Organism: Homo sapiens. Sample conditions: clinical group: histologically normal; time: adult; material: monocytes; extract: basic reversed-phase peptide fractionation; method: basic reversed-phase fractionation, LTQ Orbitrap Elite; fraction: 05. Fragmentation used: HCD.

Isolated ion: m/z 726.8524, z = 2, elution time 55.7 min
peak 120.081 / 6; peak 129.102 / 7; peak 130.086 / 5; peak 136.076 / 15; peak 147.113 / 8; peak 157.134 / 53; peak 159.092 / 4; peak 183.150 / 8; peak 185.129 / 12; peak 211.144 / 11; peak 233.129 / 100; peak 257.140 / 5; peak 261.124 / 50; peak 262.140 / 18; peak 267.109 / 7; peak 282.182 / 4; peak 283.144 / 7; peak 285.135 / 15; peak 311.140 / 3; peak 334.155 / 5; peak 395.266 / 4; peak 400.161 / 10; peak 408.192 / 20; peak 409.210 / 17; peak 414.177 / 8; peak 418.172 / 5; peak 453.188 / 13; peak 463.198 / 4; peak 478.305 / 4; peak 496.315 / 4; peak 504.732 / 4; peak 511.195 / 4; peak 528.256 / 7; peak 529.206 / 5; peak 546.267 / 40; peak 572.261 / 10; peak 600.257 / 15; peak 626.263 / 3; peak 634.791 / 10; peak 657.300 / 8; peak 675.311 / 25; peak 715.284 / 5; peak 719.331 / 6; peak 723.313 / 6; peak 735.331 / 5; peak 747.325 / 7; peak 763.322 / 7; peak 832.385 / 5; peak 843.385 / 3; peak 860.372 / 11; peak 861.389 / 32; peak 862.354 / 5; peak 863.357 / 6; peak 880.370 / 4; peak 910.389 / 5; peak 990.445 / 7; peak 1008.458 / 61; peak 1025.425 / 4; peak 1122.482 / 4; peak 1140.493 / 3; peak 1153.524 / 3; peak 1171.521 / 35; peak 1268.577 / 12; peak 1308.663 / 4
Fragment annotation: [(147.113, "y1"), (262.140, "y2"), (409.210, "y3"), (546.267, "y4"), (675.311, "y5"), (861.389, "y6"), (1008.458, "y7"), (504.732, "y7²⁺"), (1171.521, "y8"), (1268.577, "y9"), (634.791, "y9²⁺"), (185.129, "b2"), (282.182, "b3"), (129.102, "y1-H2O"), (130.086, "y1-NH3"), (528.256, "y4-H2O"), (657.300, "y5-H2O"), (843.385, "y6-H2O"), (990.445, "y7-H2O"), (157.134, "a2"), (183.150, "LP-CO internal"), (211.144, "LP internal"), (233.129, "PY-CO internal"), (257.140, "HF-CO internal"), (261.124, "PY internal"), (267.109, "EH internal"), (283.144, "YF-CO internal"), (285.135, "HF internal"), (311.140, "YF internal"), (334.155, "FW internal"), (400.161, "HFD internal"), (408.192, "PYF internal"), (414.177, "EHF internal"), (453.188, "WEH internal"), (463.198, "FWE internal"), (529.206, "EHFD internal"), (600.257, "FWEH internal"), (626.263, "YFWE internal"), (723.313, "PYFWE internal"), (860.372, "PYFWEH internal"), (120.081, "imm(F)"), (136.076, "imm(Y)"), (159.092, "imm(W)")]
Assignment: ALPYFWEHFDK, 0.99
PTMs: none
Calculated monoisotopic mass: 1451.6874 Da
Protein match: Elongation factor 1-gamma (EEF1G, P26641)
Residues: 306-316
Taxon: Homo sapiens
Neutral mass: 1451.690 Da
Order not fixed by the main ion series: A1-L2